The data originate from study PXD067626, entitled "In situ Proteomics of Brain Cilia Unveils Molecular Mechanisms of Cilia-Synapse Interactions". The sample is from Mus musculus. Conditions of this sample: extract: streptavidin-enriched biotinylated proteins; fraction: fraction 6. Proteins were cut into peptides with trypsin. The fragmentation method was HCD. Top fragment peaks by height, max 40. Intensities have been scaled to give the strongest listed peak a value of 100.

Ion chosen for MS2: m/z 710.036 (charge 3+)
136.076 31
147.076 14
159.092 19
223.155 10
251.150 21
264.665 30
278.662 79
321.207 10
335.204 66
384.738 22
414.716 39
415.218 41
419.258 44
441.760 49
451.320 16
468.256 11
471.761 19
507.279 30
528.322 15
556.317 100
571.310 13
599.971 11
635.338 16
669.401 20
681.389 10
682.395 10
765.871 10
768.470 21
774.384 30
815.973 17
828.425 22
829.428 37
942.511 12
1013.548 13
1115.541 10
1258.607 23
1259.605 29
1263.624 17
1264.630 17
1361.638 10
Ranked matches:
- [TMTpro]-NHLVNMQQYDLHLAQ: 99%
Mods: a TMTpro tag on the N-terminus; Chemical formula: C87[13C]7H147N25[15N]2O27S; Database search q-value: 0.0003; Protein: CCR4-NOT transcription complex subunit 1 (Cnot1, Q6ZQ08); Species: Mus musculus; Neutral mass: 2127.086 Da; Order taken from the database: Y9-D10, H12-A14
Peak identities:
| m/z | ion |
|---|---|
| 136.076 | imm Y |
| 147.076 | y1 |
| 223.155 | int HL-CO |
| 251.150 | int HL |
| 278.662 | b2^2 |
| 335.204 | b3^2 |
| 384.738 | b4^2 |
| 419.258 | b1 |
| 441.760 | b5^2 |
| 468.256 | y4 |
| 507.279 | b6^2 |
| 528.322 | a2 |
| 556.317 | b2 |
| 571.310 | b7^2 |
| 635.338 | b8^2 |
| 669.401 | b3 |
| 765.871 | b10-NH3^2 |
| 768.470 | b4 |
| 774.384 | b10^2 |
| 1013.548 | b6 |
| 1115.541 | y9 |